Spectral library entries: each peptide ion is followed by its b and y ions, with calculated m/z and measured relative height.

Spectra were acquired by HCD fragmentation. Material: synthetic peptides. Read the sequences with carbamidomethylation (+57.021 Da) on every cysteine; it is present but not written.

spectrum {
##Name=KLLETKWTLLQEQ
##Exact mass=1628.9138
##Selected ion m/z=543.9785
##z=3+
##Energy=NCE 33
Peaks
147.076|100 y1,
242.186|16 b2,
276.119|4 y2,
355.270|15 b3,
404.178|2 y3,
484.313|18 b4,
500.795|9 b8^2,
557.337|29 b9^2,
585.361|28 b5,
613.879|19 b10^2,
677.908|14 b11^2,
713.456|5 b6,
742.430|11 b12^2,
899.535|3 b7,
1000.583|4 b8,
1113.667|5 b9,
1226.751|2 b10
}

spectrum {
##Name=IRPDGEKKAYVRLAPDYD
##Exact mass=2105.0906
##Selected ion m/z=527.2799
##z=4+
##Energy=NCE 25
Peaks
134.045|22 y1,
270.192|1 b2,
297.108|6 y2,
398.719|1 b7^2,
462.767|3 b8^2,
471.937|1 b12^3,
482.272|2 b4,
498.285|2 b9^2,
509.632|1 b13^3,
523.275|2 y13^3,
533.311|17 b14^3,
565.662|1 b15^3,
579.817|1 b10^2,
604.004|100 b16^3,
658.358|44 b17^3,
668.336|2 b6,
796.431|1 b7,
799.462|2 b14^2,
905.502|9 b16^2
}

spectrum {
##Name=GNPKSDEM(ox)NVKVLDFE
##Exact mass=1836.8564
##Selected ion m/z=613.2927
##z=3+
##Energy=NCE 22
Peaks
148.060|69 y1,
172.072|15 b2,
295.129|36 y2,
397.219|2 b4,
410.156|5 y3,
438.182|4 b8^2,
482.261|1 y8^2,
495.203|6 b9^2,
523.240|2 y4,
544.737|7 b10^2,
555.779|1 y9^2,
599.278|3 b6,
608.785|2 b11^2,
622.308|1 y5,
658.319|9 b12^2,
714.861|17 b13^2,
728.321|4 b7,
750.403|14 y6,
772.375|100 b14^2,
833.903|23 y14^2,
845.909|51 b15^2,
849.472|2 y7,
875.356|2 b8,
963.515|4 y8,
989.399|3 b9,
1088.468|9 b10
}

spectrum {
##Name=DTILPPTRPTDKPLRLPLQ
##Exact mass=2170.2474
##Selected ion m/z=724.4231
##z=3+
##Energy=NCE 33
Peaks
147.076|16 y1,
217.082|13 b2,
260.160|7 y2,
330.166|18 b3,
357.213|1 y3,
418.771|1 y7^2,
443.250|2 b4,
447.756|1 b8^2,
470.297|1 y4,
482.819|1 y8^2,
717.433|1 y12^2,
739.482|1 y6,
767.957|1 y13^2,
816.483|14 y14^2,
836.535|4 y7,
865.010|100 y15^2,
894.504|1 b8,
921.552|15 y16^2,
964.630|10 y8,
978.094|3 y17^2,
991.557|1 b9,
1277.758|1 y11
}

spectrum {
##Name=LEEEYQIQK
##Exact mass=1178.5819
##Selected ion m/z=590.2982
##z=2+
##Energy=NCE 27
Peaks
147.113|11 y1,
243.134|62 b2,
275.171|11 y2,
340.192|1 y5^2,
372.177|8 b3,
388.255|13 y3,
404.714|1 y6^2,
469.235|1 y7^2,
501.219|4 b4,
516.314|11 y4,
533.756|2 y8^2,
664.282|2 b5,
679.377|24 y5,
792.341|4 b6,
808.420|23 y6,
905.425|2 b7,
937.463|100 y7,
1033.484|1 b8,
1066.505|24 y8
}

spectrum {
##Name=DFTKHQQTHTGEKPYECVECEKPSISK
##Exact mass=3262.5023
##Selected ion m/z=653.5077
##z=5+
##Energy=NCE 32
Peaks
147.113|53 y1,
234.145|72 y2,
263.103|25 b2,
266.160|19 y5^2,
434.261|10 y4,
474.745|9 y8^2,
492.245|10 b4,
531.314|100 y5,
539.266|21 y9^2,
562.268|17 b9^2,
575.932|13 y14^3,
600.288|17 b15^3,
629.304|10 b5,
643.303|16 b16^3,
659.409|12 y6,
668.815|9 y11^2,
696.646|23 b17^3,
705.823|13 b12^2,
714.334|20 y18^3,
729.669|12 b18^3,
733.337|9 y12^2,
757.363|15 b6,
769.871|13 b13^2,
863.395|24 y14^2,
948.482|16 y8,
1077.525|16 y9,
1158.521|10 b19^2
}

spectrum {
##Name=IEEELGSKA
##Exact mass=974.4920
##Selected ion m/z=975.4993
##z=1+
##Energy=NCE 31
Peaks
218.150|28 y2,
243.134|63 b2,
305.182|31 y3,
362.203|78 y4,
372.177|68 b3,
475.287|79 y5,
501.219|100 b4,
604.330|27 y6,
671.325|36 b6,
733.373|33 y7
}

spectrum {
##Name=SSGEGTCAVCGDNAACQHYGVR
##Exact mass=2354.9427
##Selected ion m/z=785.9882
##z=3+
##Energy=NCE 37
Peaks
175.071|27 b2,
175.119|70 y1,
274.187|10 y2,
316.169|6 y5^2,
331.209|87 y3,
361.135|11 b4,
460.214|12 y7^2,
494.272|100 y4,
495.732|12 y8^2,
531.251|12 y9^2,
588.272|10 y10^2,
631.331|88 y5,
645.786|8 y11^2,
674.297|18 y12^2,
754.312|39 y13^2,
759.390|54 y6,
803.846|12 y14^2,
839.365|9 y15^2,
919.420|94 y7,
990.457|83 y8,
1061.495|42 y9,
1175.537|41 y10,
1290.564|12 y11,
1347.586|50 y12,
1507.616|48 y13,
1606.685|11 y14
}

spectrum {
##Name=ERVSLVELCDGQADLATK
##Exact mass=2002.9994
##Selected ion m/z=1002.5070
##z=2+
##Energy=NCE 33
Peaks
147.113|42 y1,
248.160|100 y2,
286.151|8 b2,
319.198|69 y3,
432.282|75 y4,
472.251|6 b4,
547.309|31 y5,
585.336|19 b5,
618.346|23 y6,
684.404|71 b6,
693.838|6 b12^2,
729.356|9 b13^2,
786.870|35 b14^2,
803.426|54 y8,
813.446|74 b7,
926.531|53 b8,
937.986|9 y17^2,
1078.483|7 y10,
1086.561|23 b9,
1191.567|16 y11,
1201.588|85 b10,
1258.610|18 b11,
1386.668|20 b12,
1457.705|9 b13,
1572.732|58 b14,
1685.816|10 b15,
1756.853|7 b16
}

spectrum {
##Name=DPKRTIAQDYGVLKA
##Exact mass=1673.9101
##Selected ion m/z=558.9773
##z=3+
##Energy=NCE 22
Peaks
213.087|3 b2,
218.150|34 y2,
331.234|9 y3,
341.182|1 b3,
356.211|8 b6^2,
391.730|6 b7^2,
430.302|2 y4,
447.240|8 y8^2,
455.759|21 b8^2,
487.324|11 y5,
497.283|6 b4,
513.272|38 b9^2,
539.301|3 y10^2,
594.804|11 b10^2,
623.315|12 b11^2,
650.387|14 y6,
667.875|3 y12^2,
672.849|56 b12^2,
729.391|100 b13^2,
731.922|6 y13^2,
765.414|7 y7,
780.449|2 y14^2,
793.438|2 b14^2,
893.473|4 y8,
964.510|3 y9
}

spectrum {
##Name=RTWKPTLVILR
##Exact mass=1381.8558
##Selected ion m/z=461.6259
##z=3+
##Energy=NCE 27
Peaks
175.119|15 y1,
250.681|1 y4^2,
258.156|5 b2,
286.669|5 b4^2,
288.203|9 y2,
307.223|1 y5^2,
335.195|30 b5^2,
385.719|18 b6^2,
401.287|43 y3,
406.274|71 y7^2,
442.261|23 b7^2,
444.235|38 b3,
470.321|2 y8^2,
491.795|12 b8^2,
500.355|82 y4,
548.337|6 b9^2,
572.330|100 b4,
604.879|2 b10^2,
613.440|63 y5,
714.487|43 y6,
770.431|1 b6,
811.540|37 y7,
883.515|1 b7
}